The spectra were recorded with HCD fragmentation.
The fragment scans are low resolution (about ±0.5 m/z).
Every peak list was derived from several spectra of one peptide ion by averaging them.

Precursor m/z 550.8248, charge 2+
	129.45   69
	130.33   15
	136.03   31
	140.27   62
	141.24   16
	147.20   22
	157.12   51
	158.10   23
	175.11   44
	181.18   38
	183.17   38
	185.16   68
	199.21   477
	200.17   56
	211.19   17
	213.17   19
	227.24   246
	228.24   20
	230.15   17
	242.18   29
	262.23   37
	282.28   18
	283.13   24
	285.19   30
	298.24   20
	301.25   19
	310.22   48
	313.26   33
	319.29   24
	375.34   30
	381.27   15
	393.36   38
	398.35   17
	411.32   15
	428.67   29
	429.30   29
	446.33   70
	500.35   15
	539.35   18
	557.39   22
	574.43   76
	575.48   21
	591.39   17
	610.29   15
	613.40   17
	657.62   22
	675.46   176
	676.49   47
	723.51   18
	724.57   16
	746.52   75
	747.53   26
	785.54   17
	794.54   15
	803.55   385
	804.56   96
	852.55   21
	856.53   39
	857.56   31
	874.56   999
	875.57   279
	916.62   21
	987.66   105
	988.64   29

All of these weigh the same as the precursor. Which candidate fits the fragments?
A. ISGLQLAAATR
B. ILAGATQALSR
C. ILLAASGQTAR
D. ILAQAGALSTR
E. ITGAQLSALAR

Candidate B. How many b and y ions match? 3 for A, 12 for B, 7 for C, 7 for D and 2 for E.

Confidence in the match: 99%
Fragment matches:
- 175.11: y1
- 262.23: y2
- 375.34: y3
- 446.33: y4
- 574.43: y5
- 675.46: y6
- 746.52: y7
- 803.55: y8
- 874.56: y9
- 987.66: y10
- 227.24: b2
- 298.24: b3
- 157.12: y1-H2O
- 557.39: y5-NH3
- 856.53: y9-H2O
- 199.21: a2
- 575.48: y5 M+1
- 676.49: y6 M+1
- 747.53: y7 M+1
- 804.56: y8 M+1
- 875.57: y9 M+1
- 988.64: y10 M+1